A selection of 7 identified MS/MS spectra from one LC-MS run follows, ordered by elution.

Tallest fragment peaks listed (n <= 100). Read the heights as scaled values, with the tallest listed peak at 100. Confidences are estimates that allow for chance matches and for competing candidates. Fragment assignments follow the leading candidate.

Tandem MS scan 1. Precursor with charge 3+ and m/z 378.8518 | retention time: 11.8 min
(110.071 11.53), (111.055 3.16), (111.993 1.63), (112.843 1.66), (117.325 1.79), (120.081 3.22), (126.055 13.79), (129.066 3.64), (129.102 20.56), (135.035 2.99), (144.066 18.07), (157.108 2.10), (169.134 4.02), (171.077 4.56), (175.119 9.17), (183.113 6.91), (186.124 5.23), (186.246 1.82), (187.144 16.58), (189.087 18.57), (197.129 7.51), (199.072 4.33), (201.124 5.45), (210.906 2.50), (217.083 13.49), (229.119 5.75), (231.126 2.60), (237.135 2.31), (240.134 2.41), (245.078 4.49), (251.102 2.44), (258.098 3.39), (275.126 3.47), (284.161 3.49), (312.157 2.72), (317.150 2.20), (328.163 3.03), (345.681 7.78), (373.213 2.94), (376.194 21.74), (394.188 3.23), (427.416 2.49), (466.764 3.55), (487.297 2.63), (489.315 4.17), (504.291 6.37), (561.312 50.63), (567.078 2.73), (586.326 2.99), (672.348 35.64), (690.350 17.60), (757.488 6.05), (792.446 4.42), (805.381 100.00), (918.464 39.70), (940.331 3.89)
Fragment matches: y1-H2O+ 157.108; y1+ 175.119; internal GK 186.124; a2+ 189.087; b2-H2O+ 199.072; internal ID-CO 201.124; b2+ 217.083; internal ID 229.119; internal DE 245.078; b3-H2O+ 312.157; y6++ 345.681; y3+ 376.194; y7-H2O++ 394.188; y4+ 504.291; y5+ 561.312; y6-H2O+ 672.348; y6+ 690.350; y7+ 805.381; y8+ 918.464
Match: DTIDEGKSNR
Confidence in the match: 0.99
Also possible: none found
Cleavages seen: 7 of 9; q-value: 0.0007

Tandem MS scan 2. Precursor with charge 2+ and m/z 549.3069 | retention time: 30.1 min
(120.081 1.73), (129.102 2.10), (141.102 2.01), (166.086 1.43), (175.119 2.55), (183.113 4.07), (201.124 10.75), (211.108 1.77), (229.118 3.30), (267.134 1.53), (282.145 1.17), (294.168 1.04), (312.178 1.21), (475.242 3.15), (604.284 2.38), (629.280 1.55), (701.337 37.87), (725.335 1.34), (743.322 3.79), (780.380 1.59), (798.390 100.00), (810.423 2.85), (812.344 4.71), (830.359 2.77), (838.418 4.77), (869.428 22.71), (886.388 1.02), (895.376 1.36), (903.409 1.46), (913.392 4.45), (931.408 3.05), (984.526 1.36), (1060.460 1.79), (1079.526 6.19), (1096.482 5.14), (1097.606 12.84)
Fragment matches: b2+ 294.168; b9-NH3++ 475.242; b7+ 725.335; a8+ 810.423; b8+ 838.418; p+ 1097.606
Match: RHESGASIKI
Confidence in the match: 0.90
Also possible: none found
Cleavages seen: 3 of 9; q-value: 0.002
Likely co-fragmented peptide: EVAPPEYHR (2+), giving y1+ 175.119; b2+ 229.118; y2+ 312.178; y4+ 604.284; y5+ 701.337; y6+ 798.390; y7+ 869.428

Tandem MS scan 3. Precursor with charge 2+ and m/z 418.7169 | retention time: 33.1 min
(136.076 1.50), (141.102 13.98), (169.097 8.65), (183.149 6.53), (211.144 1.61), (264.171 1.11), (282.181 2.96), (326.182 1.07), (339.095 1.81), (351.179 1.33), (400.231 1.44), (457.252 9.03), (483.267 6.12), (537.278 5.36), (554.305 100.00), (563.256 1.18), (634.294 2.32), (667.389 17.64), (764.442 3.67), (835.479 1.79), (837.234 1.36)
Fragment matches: b4+ 351.179; b6+ 563.256; b7+ 634.294
Match: AHAAPDAAL
Confidence in the match: 0.90
Also possible: none found
Cleavages seen: 3 of 8; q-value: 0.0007

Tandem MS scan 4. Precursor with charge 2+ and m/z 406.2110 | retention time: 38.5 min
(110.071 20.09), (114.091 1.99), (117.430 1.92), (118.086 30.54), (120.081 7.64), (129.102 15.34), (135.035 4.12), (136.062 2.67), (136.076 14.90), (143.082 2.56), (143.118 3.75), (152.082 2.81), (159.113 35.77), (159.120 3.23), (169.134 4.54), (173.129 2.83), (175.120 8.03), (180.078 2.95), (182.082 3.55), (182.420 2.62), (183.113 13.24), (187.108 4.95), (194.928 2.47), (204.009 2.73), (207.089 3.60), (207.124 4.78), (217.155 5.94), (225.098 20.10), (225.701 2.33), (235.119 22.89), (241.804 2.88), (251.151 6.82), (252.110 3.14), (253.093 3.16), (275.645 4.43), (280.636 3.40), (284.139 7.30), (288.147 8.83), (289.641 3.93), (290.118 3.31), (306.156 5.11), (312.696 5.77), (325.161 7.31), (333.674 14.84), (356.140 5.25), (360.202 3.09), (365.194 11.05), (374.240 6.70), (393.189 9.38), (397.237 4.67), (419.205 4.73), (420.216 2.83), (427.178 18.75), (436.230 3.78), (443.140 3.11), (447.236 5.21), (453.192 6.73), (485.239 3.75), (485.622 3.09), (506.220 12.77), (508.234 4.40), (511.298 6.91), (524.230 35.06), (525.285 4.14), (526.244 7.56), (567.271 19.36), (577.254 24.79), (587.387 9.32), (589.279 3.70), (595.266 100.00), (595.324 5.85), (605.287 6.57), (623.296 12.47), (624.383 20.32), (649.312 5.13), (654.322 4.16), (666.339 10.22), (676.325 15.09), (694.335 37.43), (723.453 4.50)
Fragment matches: immonium H 110.071; y1+ 118.086; y2+ 217.155; b3-H2O+ 288.147; internal SMA 290.118; b3+ 306.156; internal HSM 356.140; a4+ 365.194; b4+ 393.189; internal HSMA 427.178; internal PHSM 453.192; b5-H2O+ 506.220; b5+ 524.230; a6+ 567.271; b6-H2O+ 577.254; b6+ 595.266; internal PHSMAV 623.296; a7+ 666.339; b7-H2O+ 676.325; b7+ 694.335
Match: APHSMAVV
Confidence in the match: 0.95
Also possible: none found
Cleavages seen: 5 of 7; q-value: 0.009

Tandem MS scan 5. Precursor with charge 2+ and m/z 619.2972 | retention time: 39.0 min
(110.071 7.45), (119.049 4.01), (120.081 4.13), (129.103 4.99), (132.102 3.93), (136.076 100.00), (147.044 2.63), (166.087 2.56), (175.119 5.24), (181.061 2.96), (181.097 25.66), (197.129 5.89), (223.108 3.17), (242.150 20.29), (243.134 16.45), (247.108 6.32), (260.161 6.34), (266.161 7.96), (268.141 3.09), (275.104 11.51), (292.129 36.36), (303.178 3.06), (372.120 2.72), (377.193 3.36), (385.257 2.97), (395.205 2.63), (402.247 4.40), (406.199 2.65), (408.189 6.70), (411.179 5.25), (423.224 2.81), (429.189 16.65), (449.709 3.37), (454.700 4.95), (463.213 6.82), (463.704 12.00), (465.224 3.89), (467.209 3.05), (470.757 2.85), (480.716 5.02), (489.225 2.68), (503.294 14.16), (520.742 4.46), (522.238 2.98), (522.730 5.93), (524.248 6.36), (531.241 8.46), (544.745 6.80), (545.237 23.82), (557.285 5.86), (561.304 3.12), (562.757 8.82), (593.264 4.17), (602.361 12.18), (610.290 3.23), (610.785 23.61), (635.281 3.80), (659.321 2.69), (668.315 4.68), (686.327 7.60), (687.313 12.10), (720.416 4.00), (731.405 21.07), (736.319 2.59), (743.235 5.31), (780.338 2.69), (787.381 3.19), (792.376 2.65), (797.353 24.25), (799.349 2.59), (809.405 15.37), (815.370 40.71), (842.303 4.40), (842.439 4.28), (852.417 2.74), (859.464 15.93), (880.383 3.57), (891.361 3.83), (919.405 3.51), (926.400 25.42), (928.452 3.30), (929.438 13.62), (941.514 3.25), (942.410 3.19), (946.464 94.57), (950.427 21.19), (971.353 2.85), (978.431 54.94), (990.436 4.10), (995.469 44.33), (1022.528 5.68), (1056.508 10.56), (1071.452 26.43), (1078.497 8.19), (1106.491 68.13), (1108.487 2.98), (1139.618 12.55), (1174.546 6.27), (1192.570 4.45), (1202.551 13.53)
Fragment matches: immonium H 110.071; y1+ 132.102; immonium Y 136.076; y2-H2O+ 242.150; y2-NH3+ 243.134; y2+ 260.161; internal HK 266.161; b2-NH3+ 275.104; b2+ 292.129; internal HKE-H2O 377.193; internal HKE 395.205; y3-NH3+ 406.199; b6++ 408.189; b3-H2O+ 411.179; y3+ 423.224; b3+ 429.189; y7-NH3++ 465.224; b7-H2O++ 480.716; internal HKEE 524.248; b8-H2O++ 544.745; b8-NH3++ 545.237; b4+ 557.285; p-H2O++ 610.290; p-NH3++ 610.785; b5-H2O+ 668.315; b5+ 686.327; y6-NH3+ 792.376; b6-H2O+ 797.353; y6+ 809.405; b6+ 815.370; y7-H2O+ 928.452; y7-NH3+ 929.438; y7+ 946.464; b7+ 978.431; y8-H2O+ 1056.508; a8+ 1078.497; b8+ 1106.491
Match: YQHKEEYQL
Confidence in the match: 0.99
Also possible: none found
Cleavages seen: 7 of 8; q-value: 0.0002
Likely co-fragmented peptide: ESYQEVTVQR (2+), giving y1+ 175.119; y2+ 303.178; y3+ 402.247; y4+ 503.294; y5+ 602.361; y6+ 731.405; b6+ 736.319; y7+ 859.464; y8+ 1022.528

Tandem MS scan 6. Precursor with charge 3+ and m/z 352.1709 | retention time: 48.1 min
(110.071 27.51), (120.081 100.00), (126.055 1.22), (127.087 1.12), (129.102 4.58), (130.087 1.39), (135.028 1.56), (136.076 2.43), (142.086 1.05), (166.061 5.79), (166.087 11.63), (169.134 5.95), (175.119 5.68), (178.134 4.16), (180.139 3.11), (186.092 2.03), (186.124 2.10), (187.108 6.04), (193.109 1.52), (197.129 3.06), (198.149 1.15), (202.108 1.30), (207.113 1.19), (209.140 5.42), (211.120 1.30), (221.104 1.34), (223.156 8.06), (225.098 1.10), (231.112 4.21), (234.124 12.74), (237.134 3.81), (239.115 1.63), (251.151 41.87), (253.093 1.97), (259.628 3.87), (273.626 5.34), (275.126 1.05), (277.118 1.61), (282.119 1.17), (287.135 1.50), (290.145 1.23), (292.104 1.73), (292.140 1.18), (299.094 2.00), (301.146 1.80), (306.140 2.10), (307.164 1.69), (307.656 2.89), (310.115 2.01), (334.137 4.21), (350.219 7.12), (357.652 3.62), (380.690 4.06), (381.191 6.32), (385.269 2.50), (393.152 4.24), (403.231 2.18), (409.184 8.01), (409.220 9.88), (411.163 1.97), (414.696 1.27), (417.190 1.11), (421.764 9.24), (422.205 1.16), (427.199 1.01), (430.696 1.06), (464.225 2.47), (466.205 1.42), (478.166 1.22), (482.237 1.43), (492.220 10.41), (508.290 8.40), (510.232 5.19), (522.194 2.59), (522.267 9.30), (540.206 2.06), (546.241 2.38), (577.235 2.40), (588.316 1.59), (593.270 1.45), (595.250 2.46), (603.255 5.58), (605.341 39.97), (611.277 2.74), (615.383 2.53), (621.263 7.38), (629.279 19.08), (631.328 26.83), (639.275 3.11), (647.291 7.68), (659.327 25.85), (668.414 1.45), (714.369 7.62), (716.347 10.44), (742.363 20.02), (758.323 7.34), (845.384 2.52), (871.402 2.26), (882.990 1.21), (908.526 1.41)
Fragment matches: immonium H 110.071; immonium F 120.081; y1+ 166.087; internal HV-CO 209.140; internal HT-CO 211.120; internal HT-H2O 221.104; a2+ 223.156; internal DH-CO 225.098; internal HV 237.134; internal HT 239.115; b2+ 251.151; internal DH 253.093; y2-H2O+ 277.118; internal GDH 310.115; b3+ 350.219; b7++ 380.690; internal HVGD 409.184; internal GDHT 411.163; b5+ 522.267; a6+ 631.328; b6+ 659.327; b7-H2O+ 742.363; b8-H2O+ 871.402
Match: LHVGDHTEF
Confidence in the match: 0.99
Also possible: none found
Cleavages seen: 6 of 8; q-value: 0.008

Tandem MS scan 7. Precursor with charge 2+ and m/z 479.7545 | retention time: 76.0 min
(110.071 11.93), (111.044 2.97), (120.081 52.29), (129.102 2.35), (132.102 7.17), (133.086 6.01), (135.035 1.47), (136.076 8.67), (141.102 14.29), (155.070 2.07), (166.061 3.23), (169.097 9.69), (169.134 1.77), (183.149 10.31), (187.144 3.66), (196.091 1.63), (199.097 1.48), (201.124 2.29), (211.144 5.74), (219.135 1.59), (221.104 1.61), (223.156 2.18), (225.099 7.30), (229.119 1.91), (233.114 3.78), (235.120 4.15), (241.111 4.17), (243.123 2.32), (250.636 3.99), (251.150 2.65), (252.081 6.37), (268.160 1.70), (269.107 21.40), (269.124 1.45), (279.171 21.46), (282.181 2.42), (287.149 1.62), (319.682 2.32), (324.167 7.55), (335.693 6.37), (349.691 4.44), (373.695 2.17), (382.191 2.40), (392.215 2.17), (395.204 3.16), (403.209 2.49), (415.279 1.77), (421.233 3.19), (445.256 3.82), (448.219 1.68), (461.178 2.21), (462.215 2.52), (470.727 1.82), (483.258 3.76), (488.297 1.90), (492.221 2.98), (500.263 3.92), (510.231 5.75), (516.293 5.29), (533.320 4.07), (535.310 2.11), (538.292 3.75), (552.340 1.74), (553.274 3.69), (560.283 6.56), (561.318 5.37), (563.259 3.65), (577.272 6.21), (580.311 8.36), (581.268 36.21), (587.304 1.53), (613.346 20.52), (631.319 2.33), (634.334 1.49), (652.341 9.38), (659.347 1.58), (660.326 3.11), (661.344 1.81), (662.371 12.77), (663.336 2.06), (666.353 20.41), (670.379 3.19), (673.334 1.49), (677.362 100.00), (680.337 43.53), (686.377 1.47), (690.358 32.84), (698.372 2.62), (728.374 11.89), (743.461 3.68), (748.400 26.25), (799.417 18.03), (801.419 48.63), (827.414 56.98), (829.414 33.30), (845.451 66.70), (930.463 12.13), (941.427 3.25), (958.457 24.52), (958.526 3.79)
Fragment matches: immonium H 110.071; immonium F 120.081; y1+ 132.102; b2+ 225.099; y2+ 279.171; b3+ 324.167; b4+ 395.204; b5-H2O+ 492.221; b5+ 510.231; a6+ 553.274; b6-H2O+ 563.259; b6+ 581.268; a7+ 652.341; b7+ 680.337
Match: SHVADAVFL
Confidence in the match: 0.99
Also possible: none found
Cleavages seen: 7 of 8; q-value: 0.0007
Likely co-fragmented peptide: LPAPPHIDV (2+), giving b2+ 211.144; y2+ 233.114; b3+ 282.181; y4+ 483.258; y5+ 580.311; b6+ 613.346; y6+ 677.362; y7+ 748.400; y8+ 845.451

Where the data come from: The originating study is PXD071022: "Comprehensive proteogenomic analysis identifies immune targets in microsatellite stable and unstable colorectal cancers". Species of origin: Homo sapiens. Recorded for this sample: material: primary tumor tissue (colon); clinical group: colorectal adenocarcinoma; extract: HLA class I peptides (W6/32 immunoprecipitation). No protease was added before measurement. Spectra from Orbitrap Ascend.